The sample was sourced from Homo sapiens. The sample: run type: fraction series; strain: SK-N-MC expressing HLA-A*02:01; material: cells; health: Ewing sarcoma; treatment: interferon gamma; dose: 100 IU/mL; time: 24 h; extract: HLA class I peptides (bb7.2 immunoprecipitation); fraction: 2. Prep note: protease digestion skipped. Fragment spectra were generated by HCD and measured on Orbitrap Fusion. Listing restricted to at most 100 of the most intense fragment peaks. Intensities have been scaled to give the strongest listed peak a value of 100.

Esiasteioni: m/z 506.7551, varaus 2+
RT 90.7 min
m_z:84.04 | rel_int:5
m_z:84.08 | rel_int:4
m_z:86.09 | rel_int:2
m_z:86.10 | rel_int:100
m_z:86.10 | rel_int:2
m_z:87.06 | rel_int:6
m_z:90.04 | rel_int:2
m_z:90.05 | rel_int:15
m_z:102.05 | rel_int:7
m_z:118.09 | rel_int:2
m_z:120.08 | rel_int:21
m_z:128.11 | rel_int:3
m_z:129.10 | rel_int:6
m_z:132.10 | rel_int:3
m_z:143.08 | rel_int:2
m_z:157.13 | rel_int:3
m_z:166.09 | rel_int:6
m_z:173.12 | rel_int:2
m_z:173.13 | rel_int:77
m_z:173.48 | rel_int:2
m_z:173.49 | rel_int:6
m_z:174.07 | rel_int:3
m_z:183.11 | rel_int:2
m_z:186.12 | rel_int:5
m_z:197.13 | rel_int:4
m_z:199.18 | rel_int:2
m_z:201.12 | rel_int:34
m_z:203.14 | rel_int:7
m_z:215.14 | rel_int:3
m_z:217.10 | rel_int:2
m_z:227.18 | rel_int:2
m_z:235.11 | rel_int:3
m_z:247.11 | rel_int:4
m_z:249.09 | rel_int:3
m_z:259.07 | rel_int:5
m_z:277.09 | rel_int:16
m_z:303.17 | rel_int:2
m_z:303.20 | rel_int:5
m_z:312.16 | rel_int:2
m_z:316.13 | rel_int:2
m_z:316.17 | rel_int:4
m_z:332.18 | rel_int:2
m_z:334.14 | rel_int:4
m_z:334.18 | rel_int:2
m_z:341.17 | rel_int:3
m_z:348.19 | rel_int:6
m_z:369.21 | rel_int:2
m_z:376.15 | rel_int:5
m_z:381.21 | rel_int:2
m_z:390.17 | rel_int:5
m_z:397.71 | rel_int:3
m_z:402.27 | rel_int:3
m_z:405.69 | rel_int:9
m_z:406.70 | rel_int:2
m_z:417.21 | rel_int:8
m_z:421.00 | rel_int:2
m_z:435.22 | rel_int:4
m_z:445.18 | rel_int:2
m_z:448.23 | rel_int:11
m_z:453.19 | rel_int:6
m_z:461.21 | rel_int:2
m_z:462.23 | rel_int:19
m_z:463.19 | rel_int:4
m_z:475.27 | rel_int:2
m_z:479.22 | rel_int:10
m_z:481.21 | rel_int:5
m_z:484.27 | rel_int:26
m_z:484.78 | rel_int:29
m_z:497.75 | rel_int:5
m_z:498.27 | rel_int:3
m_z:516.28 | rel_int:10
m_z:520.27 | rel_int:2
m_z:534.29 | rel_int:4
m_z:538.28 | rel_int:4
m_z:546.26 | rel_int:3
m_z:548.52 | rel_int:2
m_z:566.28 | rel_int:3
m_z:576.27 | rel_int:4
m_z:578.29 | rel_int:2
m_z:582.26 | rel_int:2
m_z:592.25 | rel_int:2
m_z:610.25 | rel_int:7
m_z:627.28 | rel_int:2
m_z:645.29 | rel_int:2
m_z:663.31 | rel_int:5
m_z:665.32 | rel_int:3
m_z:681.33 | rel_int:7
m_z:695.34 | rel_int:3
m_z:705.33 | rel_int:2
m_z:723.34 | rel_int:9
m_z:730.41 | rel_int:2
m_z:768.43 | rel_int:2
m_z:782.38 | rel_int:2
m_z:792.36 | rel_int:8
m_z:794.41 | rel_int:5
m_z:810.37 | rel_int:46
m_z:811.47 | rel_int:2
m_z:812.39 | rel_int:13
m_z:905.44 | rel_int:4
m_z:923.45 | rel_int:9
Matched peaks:
y1 +A: 90.05
y2 +L: 203.14
y3 +E: 332.18
y4 +M[+15.9949]: 479.22
y5 +V: 578.29
y6 +S: 665.32
y7 +F: 812.39
b2 +SL: 201.12
b3 +F: 348.19
b4 +S: 435.22
b5 +V: 534.29
b6 +M[+15.9949]: 681.33
b7 +E: 810.37
b8 +L: 923.45
y4-H2O: 461.21
b2-H2O: 183.11
b4-H2O: 417.21
b5-H2O: 516.28
b6-H2O: 663.31
b7-H2O: 792.36
b8-H2O: 905.44
a2: 173.13
a7: 782.38
precursor-H2O²⁺: 497.75
int(FS-H2O): 217.10
int(FS): 235.11
int(VM[+15.9949]): 247.11
int(M[+15.9949]E-CO): 249.09
int(M[+15.9949]E-H2O): 259.07
int(M[+15.9949]E): 277.09
int(SVM[+15.9949]-H2O): 316.13
int(FSV-H2O): 316.17
int(SVM[+15.9949]): 334.14
int(FSV): 334.18
int(VM[+15.9949]E): 376.15
int(M[+15.9949]EL): 390.17
int(SVM[+15.9949]E): 463.19
int(FSVM[+15.9949]): 481.21
imm. E-H2O: 84.04
imm. L/I: 86.10
imm. E: 102.05
imm. F: 120.08
Match: SLFSVM[+15.9949]ELA
Match probability: 0.99
Calculated monoisotopic mass: 1011.4947 Da
Precursor mass error: +1.0 ppm
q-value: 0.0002
Stretches of unproven order: S1-L2